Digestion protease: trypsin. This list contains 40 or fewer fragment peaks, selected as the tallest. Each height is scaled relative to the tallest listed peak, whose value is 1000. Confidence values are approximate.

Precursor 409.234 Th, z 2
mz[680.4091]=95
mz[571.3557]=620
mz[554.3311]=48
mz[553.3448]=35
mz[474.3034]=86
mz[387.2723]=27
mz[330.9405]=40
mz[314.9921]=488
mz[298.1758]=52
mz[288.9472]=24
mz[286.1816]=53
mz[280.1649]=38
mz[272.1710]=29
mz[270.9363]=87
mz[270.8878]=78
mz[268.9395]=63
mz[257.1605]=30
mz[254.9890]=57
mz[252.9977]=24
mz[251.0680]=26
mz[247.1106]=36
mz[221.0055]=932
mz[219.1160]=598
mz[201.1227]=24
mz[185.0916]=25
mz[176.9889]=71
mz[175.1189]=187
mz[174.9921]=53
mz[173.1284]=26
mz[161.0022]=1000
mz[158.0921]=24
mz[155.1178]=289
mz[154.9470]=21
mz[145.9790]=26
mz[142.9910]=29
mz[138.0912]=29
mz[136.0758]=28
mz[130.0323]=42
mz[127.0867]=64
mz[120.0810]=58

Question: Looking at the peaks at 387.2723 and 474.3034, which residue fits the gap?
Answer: The residue mass of serine (S) is 87.0320, which matches the gap of 87.0311.

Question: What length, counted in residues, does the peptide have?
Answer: Length: 7 residues.

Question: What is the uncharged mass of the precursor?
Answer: (m/z − 1.00728) × 2 = 816.453 Da.

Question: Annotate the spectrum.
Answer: {"571.3557": "y5", "219.1160": "a2", "175.1189": "y1", "474.3034": "y4", "286.1816": "y5++", "298.1758": "internal PSL", "554.3311": "y5-NH3", "280.1649": "b3-CH4SO", "247.1106": "b2", "553.3448": "y5-H2O", "257.1605": "y2-NH3", "387.2723": "y3", "158.0921": "y1-NH3"}

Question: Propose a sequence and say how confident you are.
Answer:
* M[+15.9949]VPSLVR	almost certain, 99%

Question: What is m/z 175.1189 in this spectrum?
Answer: That's y1 at m/z 175.1189, in other words the last residue (R), charge 1+.

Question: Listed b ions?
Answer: b2.